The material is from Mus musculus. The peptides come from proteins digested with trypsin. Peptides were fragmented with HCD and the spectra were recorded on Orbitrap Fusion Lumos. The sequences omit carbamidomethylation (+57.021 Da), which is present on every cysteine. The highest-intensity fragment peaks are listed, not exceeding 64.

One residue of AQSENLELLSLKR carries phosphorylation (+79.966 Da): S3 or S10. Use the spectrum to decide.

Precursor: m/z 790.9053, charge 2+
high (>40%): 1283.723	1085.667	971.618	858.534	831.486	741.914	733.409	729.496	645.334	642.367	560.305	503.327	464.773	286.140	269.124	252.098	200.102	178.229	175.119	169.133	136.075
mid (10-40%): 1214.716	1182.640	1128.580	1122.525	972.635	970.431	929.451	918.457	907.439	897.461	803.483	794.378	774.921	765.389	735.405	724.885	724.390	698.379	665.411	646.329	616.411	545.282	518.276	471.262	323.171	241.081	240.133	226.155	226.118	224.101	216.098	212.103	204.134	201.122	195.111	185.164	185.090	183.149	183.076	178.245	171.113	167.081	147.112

ion(s): y4 at 503.327, y7 at 858.534 and y9 at 1085.667 | fits: S3 | does not fit: S10. Modified at S3: AQS(+79.97)ENLELLSLKR.

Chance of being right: 0.99
Peak labels:
  741.914 p-H3PO4 2+
  175.119 y1
  858.534 y7
  200.102 b2
  642.367 y11-H3PO4 2+
  503.327 y4
  1085.667 y9
  269.124 b3-H3PO4
  1283.723 y11-H3PO4
  971.618 y8
  729.496 y6
  616.411 y5
  1214.716 y10
  183.076 b2-NH3